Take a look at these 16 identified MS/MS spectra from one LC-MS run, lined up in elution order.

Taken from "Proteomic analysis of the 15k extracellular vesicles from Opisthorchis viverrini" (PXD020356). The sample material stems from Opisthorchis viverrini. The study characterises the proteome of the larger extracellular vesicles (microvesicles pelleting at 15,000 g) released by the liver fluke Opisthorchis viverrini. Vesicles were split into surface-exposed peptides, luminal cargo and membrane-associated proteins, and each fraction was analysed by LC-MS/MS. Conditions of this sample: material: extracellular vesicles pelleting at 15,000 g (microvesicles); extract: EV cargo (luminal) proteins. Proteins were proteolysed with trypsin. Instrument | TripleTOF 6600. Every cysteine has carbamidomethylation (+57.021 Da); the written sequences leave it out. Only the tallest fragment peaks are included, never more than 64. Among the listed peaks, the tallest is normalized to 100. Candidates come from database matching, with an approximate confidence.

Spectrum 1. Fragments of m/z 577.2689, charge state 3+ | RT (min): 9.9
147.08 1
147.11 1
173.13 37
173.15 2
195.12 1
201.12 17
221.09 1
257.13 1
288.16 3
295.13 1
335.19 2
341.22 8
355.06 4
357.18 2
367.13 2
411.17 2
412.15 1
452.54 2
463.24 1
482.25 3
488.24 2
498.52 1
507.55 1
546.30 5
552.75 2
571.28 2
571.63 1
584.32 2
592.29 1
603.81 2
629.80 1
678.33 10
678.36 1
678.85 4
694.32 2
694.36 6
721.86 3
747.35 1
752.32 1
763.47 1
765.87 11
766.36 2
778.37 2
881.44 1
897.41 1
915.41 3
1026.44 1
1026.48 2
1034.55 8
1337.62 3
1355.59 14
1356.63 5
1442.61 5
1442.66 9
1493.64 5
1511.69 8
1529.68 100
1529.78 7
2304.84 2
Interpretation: SISSPSQQHGEEQTSK
Est. probability: 90%
Mods: none
Formula: C69H112N22O30
Protein match: Uncharacterized protein (T265_08387, A0A074Z9K8)
Residues: 261-276
Peak assignments: 147.11 (y1), 173.13 (a2), 201.12 (b2), 288.16 (b3), 357.18 (b4-H2O), 463.24 (y4), 571.28 (parent-H2O+++), 592.29 (y5), 629.80 (y11++), 897.41 (y8-H2O), 915.41 (y8), 1026.44 (y9-NH3), 1337.62 (y12-H2O), 1442.66 (y13), 1511.69 (y14-H2O), 1529.68 (y14)

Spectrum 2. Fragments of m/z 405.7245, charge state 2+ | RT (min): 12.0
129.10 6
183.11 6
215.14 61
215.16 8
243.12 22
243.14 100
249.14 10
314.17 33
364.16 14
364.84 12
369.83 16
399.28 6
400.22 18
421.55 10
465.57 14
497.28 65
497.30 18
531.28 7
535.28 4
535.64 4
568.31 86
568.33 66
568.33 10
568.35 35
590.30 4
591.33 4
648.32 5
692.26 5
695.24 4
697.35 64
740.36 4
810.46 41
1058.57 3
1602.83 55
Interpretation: IEAPPQR
Est. probability: 85%
Mods: none
Formula: C35H59N11O11
Peak assignments: 215.14 (a2), 243.14 (b2), 249.14 (y4++), 314.17 (b3), 497.28 (y4), 568.33 (y5), 697.35 (y6)

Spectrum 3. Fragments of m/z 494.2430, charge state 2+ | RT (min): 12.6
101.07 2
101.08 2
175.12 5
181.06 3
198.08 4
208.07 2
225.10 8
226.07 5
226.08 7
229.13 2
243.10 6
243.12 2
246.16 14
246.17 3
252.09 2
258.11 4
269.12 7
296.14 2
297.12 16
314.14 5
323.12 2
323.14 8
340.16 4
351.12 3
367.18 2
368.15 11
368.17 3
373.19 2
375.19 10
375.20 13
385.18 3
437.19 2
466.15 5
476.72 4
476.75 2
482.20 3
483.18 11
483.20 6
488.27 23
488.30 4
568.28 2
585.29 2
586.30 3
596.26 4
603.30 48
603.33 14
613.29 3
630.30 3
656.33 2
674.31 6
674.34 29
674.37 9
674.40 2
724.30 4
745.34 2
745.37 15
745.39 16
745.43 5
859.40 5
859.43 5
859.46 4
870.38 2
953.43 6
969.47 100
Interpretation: QNAADIEAR
Est. probability: 99%
Mods: none
Formula: C39H66N14O16
Peak assignments: 175.12 (y1), 225.10 (b2-H2O), 226.08 (b2-NH3), 229.13 (y2-NH3), 246.16 (y2), 258.11 (internal-AAD), 296.14 (b3-H2O), 297.12 (b3-NH3), 314.14 (b3), 367.18 (b4-H2O), 368.15 (b4-NH3), 373.19 (y7++), 375.20 (y3), 385.18 (b4), 482.20 (b5-H2O), 483.18 (b5-NH3), 585.29 (y5-H2O), 596.26 (b6-NH3), 603.30 (y5), 613.29 (b6), 656.33 (y6-H2O), 674.34 (y6), 745.39 (y7), 859.43 (y8)

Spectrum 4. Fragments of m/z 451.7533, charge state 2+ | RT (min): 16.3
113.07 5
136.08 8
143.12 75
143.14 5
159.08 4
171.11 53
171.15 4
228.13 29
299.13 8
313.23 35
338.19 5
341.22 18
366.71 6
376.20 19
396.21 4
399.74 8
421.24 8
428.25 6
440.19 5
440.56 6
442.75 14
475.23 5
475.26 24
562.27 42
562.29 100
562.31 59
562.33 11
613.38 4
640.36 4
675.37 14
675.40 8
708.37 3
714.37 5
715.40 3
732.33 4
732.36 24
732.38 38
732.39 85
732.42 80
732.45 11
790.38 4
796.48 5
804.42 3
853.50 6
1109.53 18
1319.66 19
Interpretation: AVGISVSNR
Est. probability: 99%
Mods: none
Formula: C37H67N13O13
Protein match: EF-hand domain-containing protein (T265_11349, A0A074YZB2)
Residues: 155-163
Peak assignments: 143.12 (a2), 171.11 (b2), 228.13 (b3), 338.19 (y6++), 341.22 (b4), 376.20 (y3), 428.25 (b5), 442.75 (parent-H2O++), 475.26 (y4), 562.29 (y5), 675.37 (y6), 732.39 (y7)

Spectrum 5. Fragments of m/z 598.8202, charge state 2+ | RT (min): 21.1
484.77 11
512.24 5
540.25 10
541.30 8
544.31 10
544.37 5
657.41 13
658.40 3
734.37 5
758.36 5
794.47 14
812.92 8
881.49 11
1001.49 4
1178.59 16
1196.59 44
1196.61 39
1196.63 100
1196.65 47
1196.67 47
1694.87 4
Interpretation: DLSSHLAGLQR
Est. probability: 99%
Mods: none
Formula: C50H85N17O17
Protein match: SNARE domain protein (X801_06706, A0A1S8WSS5)
Residues: 59-69
Peak assignments: 484.77 (y9++), 540.25 (b5), 541.30 (y10++), 544.31 (y5), 657.41 (y6), 794.47 (y7), 881.49 (y8), 1196.65 (parent)

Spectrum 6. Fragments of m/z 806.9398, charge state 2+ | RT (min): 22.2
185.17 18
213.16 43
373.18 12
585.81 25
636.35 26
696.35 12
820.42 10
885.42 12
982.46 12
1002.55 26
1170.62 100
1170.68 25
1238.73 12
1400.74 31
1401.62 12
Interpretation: LVETPAPETVTITNK
Est. probability: 90%
Mods: none
Formula: C71H121N17O25
Protein match: Uncharacterized protein (X801_07105, A0A1S8WRW1)
Residues: 290-304
Peak assignments: 185.17 (a2), 213.16 (b2), 585.81 (y11++), 636.35 (y12++), 1002.55 (y9), 1170.62 (y11), 1400.74 (y13)

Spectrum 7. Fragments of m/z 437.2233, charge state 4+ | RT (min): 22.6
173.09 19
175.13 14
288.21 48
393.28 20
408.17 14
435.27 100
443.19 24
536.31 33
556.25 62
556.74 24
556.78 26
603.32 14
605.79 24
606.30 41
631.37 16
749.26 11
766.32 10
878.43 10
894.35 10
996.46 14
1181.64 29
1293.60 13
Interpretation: LLHYAHCTDVTFIR
Est. probability: 90%
Mods: only the fixed ones
Formula: C79H120N22O21S
Peak assignments: 288.21 (y2), 435.27 (y3), 536.31 (y4), 556.25 (b9++), 605.79 (b10++), 996.46 (b8), 1293.60 (b11-H2O)

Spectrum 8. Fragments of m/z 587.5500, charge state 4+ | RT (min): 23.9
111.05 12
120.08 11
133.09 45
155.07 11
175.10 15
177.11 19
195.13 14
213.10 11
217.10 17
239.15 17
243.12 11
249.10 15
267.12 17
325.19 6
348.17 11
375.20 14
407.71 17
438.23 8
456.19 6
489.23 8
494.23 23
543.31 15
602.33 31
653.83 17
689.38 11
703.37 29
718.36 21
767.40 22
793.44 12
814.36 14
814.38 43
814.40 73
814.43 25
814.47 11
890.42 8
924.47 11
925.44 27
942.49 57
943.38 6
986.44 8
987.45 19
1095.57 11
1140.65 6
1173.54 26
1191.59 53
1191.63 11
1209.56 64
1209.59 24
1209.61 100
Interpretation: EHVESRPLFNPVQPDLEQGR
Est. probability: 90%
Mods: none
Formula: C102H159N31O33
Peak assignments: 325.19 (internal-PVQ), 348.17 (b3-H2O), 375.20 (internal-LFN), 407.71 (y7++), 489.23 (y4), 602.33 (y5), 653.83 (b11++), 703.37 (b12++), 767.40 (b13++), 814.40 (y7), 925.44 (y8-NH3), 1095.57 (b9), 1191.59 (b10-H2O), 1209.61 (b10)

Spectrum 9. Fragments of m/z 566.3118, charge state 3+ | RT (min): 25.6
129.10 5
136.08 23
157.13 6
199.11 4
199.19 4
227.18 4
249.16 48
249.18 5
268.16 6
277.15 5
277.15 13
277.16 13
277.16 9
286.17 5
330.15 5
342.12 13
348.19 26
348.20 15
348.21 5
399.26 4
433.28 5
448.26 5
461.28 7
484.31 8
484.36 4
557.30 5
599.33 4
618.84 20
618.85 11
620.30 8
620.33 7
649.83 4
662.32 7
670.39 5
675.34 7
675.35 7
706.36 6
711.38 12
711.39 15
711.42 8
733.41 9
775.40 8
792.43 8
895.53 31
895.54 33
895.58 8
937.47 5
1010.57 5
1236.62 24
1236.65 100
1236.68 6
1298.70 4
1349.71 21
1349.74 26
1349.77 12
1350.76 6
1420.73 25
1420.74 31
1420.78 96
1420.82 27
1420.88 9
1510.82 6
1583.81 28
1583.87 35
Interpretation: IYALPEDPKADLPVR
Est. probability: 99%
Mods: none
Formula: C78H125N19O23
Peak assignments: 249.16 (a2), 277.16 (b2), 348.19 (b3), 433.28 (a4), 461.28 (b4), 618.84 (y11++), 670.39 (y6), 792.43 (y14++), 895.54 (y8), 1010.57 (y9), 1236.65 (y11), 1349.74 (y12), 1420.78 (y13), 1583.87 (y14)

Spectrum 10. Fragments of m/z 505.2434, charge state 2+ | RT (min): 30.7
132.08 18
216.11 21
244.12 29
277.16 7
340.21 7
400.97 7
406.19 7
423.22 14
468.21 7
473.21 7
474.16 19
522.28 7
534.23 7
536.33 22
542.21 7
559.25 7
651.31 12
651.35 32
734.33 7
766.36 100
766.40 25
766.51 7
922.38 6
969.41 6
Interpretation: GWDDLFTR
Est. probability: 90%
Mods: none
Formula: C46H64N12O14
Peak assignments: 216.11 (a2), 468.21 (y7-NH3++), 474.16 (b4), 536.33 (y4), 651.35 (y5), 766.36 (y6)

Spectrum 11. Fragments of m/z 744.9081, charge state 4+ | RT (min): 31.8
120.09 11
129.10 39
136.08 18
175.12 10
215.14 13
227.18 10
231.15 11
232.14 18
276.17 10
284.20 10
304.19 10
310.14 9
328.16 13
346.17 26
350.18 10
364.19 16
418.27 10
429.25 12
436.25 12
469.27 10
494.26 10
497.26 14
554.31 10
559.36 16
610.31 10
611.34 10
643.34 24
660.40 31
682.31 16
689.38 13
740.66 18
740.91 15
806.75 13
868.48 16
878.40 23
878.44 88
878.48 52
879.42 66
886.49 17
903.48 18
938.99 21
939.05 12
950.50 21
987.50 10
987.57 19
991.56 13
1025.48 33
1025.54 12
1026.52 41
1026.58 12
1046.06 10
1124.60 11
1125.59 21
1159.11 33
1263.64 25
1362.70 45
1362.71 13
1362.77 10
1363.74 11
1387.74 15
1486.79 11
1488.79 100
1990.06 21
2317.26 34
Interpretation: KFGILTPETLADTVKPPNWPKPIEER
Est. probability: 99%
Mods: none
Formula: C138H218N34O39
Peak assignments: 175.12 (y1), 276.17 (b2), 284.20 (internal-GIL), 429.25 (b4-NH3), 559.36 (b5), 643.34 (y5), 660.40 (b6), 740.66 (parent-NH3++++), 740.91 (parent-NH3++++ isotope), 806.75 (y21+++), 868.48 (y7), 903.48 (y15++), 938.99 (y16++), 987.57 (b9), 1046.06 (y18++), 1159.11 (y20++), 1362.71 (y11), 1387.74 (b13), 1486.79 (b14), 1990.06 (y17), 2317.26 (y20)

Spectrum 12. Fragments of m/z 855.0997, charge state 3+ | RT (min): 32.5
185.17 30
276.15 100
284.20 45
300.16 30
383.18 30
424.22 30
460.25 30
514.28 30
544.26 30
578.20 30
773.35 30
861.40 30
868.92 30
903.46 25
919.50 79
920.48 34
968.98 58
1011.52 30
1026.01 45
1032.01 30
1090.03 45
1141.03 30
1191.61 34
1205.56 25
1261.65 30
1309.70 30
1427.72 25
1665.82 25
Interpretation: LGLTELEAAKEM[+15.9949]ADGVAQM[+15.9949]IAIEK
Est. probability: 90%
Mods: oxidation on M12 and oxidation on M19
Formula: C109H187N27O39S2
Peak assignments: 276.15 (y2), 284.20 (b3), 460.25 (y8++), 514.28 (b5), 868.92 (y16++), 919.50 (y8), 968.98 (y18++), 1090.03 (y20++), 1261.65 (y12), 1309.70 (b13-CH4SO), 1665.82 (y15)

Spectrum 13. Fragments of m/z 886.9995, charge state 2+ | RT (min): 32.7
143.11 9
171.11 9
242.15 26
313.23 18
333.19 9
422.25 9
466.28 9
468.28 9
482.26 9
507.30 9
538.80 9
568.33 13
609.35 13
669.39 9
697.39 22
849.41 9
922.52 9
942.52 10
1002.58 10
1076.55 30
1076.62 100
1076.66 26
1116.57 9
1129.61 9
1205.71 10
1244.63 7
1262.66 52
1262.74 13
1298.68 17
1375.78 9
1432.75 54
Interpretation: GIAVGLGEPGTIVYITGR
Est. probability: 90%
Mods: none
Formula: C80H133N21O24
Peak assignments: 242.15 (b3), 333.19 (y3), 538.80 (y10++), 609.35 (y5), 669.39 (a8), 697.39 (b8), 1076.62 (y10), 1262.66 (y12), 1375.78 (y13), 1432.75 (y14)

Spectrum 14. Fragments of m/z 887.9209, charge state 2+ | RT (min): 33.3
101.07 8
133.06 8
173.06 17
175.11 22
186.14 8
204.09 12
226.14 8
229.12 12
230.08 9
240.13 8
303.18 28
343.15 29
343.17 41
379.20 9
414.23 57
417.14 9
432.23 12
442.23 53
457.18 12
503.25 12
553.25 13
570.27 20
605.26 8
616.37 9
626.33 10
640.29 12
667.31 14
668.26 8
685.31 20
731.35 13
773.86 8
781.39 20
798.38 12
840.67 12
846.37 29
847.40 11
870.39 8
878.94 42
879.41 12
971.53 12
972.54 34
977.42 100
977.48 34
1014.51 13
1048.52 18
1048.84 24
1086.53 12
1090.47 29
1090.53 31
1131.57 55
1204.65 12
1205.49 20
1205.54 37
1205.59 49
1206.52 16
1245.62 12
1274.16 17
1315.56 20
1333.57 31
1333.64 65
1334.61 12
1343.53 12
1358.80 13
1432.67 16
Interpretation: LDNVQDIMDDIAEQR
Est. probability: 99%
Mods: none
Formula: C72H119N21O29S
Peak assignments: 101.07 (Imm-Q), 303.18 (y2), 442.23 (b4), 503.25 (y4), 667.31 (y11++), 685.31 (b6), 773.86 (y13++), 879.41 (parent-NH3++), 977.42 (y8), 1090.53 (y9), 1205.54 (y10), 1432.67 (y12)

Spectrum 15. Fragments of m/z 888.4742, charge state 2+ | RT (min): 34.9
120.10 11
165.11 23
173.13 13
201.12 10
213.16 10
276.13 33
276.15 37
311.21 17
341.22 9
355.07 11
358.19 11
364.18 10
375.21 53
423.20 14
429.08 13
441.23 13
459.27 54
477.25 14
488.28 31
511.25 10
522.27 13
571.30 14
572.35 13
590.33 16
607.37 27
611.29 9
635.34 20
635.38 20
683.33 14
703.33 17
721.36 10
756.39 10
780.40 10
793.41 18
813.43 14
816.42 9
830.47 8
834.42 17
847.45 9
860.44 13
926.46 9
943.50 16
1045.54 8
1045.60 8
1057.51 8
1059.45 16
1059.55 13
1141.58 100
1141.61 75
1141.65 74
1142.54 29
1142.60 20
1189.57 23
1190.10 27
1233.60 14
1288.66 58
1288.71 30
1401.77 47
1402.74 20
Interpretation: FQVIFPPNNFLPTNK
Est. probability: 90%
Mods: none
Formula: C86H126N20O21
Protein match: Uncharacterized protein (T265_03526, A0A074ZVL8)
Residues: 325-339
Peak assignments: 276.13 (b2), 341.22 (internal-QVI), 375.21 (b3), 423.20 (internal-PPNN), 488.28 (b4), 571.30 (y10++), 572.35 (y5), 635.34 (b5), 816.42 (y7-NH3), 926.46 (b8-NH3), 943.50 (b8), 1141.61 (y10), 1288.66 (y11), 1401.77 (y12)

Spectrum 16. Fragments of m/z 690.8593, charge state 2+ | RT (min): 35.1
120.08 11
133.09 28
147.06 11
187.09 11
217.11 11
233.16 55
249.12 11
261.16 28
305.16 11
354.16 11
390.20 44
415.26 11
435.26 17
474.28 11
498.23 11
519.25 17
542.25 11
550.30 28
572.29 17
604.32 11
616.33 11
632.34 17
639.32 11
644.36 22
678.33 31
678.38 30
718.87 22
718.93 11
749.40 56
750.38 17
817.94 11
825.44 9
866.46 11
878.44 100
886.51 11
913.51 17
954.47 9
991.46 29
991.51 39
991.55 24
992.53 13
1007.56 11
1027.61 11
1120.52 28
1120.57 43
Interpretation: LFELEAQDLFR
Est. probability: 99%
Mods: none
Formula: C64H97N15O19
Protein match: Dynamin family protein (T265_04985, A0A075AFT5)
Residues: 281-291
Peak assignments: 120.08 (Imm-F), 233.16 (a2), 261.16 (b2), 305.16 (y2-NH3), 390.20 (b3), 519.25 (internal-FELE), 550.30 (y4), 632.34 (b5), 749.40 (y6), 878.44 (y7), 991.51 (y8), 1120.57 (y9)